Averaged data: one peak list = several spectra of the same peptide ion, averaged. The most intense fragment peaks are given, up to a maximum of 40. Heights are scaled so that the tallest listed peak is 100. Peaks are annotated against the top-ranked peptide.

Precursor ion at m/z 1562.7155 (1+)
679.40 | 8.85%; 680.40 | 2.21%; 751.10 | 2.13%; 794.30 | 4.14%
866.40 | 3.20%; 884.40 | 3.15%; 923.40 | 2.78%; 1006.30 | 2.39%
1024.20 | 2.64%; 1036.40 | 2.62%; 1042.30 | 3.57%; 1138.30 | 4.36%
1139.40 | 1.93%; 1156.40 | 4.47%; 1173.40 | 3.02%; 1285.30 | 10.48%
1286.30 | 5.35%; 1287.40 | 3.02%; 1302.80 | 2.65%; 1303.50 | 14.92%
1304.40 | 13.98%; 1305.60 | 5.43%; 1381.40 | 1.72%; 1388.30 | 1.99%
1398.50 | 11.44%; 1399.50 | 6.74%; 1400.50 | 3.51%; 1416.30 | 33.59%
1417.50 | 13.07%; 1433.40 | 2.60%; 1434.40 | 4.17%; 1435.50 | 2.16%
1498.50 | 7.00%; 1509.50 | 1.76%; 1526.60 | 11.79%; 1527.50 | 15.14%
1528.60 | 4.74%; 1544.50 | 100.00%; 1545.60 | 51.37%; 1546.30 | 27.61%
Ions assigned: 679.40 y6, 680.40 y6 isotope, 794.30 y7, 923.40 y8, 1285.30 b11-H2O, 1286.30 b11-H2O isotope, 1303.50 b11, 1304.40 b11 isotope, 1398.50 b12-H2O, 1399.50 b12-H2O isotope, 1416.30 b12, 1417.50 b12 isotope, 1544.50 parent-H2O
Putative IDs:
#1 EEMHLEDSANFIK, 99%
Formula: C67H103N17O24S | Calculated mass: 1561.7083 Da | Cleavages seen: 5 of 12 | Taxon: Rattus norvegicus

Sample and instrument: organism=Rattus norvegicus. For these spectra the fragmentation method was CID. Fragments were measured at unit resolution, so match them within 0.5 m/z.